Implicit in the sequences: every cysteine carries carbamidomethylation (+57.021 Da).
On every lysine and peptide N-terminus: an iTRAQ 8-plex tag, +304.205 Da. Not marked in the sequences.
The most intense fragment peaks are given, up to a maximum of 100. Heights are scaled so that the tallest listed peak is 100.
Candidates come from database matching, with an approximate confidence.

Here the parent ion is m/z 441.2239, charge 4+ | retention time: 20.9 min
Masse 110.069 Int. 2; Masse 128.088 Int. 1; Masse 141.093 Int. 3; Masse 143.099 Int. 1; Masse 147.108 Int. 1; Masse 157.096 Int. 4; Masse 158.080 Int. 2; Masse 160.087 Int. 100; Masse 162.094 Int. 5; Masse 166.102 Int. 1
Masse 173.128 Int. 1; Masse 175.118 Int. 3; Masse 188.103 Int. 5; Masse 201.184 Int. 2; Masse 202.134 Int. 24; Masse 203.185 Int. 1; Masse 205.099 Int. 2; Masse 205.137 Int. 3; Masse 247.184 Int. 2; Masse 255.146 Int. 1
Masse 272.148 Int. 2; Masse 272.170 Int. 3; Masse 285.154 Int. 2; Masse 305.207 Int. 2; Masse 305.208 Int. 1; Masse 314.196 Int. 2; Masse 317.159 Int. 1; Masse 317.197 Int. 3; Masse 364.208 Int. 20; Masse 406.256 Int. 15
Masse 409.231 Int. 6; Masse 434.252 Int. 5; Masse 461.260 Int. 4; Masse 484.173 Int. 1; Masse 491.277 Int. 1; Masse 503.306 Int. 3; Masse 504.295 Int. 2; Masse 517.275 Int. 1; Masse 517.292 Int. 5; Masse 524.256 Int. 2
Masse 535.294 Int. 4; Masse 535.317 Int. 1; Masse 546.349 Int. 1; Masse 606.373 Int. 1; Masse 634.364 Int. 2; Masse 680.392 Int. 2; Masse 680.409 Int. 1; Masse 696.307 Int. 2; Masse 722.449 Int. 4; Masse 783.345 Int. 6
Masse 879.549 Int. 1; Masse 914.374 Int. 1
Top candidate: ETVITMSGDDHPR - 99%
PTMs: only the fixed ones
Monoisotopic mass: 1760.8670 Da
Precursor mass error: -0.3 ppm
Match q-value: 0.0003
Measured neutral mass: 1760.866 Da
Order not fixed by the main ion series: I4-T5, G8-D9
Identified fragments:
  110.069 Imm-H
  175.118 y1+
  255.146 y2-NH3+
  272.170 y2+
  305.208 intact tag
  406.256 a1+
  409.231 y3+
  434.252 b1+
  517.292 b2-H2O+
  524.256 y4+
  535.294 b2+
  606.373 a3+
  634.364 b3+
  696.307 y6+
  783.345 y7+
  914.374 y8+

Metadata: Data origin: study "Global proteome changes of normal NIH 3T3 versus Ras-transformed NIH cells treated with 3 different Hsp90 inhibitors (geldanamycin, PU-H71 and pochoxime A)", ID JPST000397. The biological source of the sample is Mus musculus. Recorded for this sample: material: cultured fibroblast cells; time: 24 h treatment; medium: DMEM with 10% fetal bovine serum; mixed in run: normal NIH-3T3 and Ras-transformed NIH-3T3 cells treated with vehicle (DMSO), geldanamycin, PU-H71 or pochoxime A. Cleaved with trypsin. These spectra were measured on TripleTOF 5600.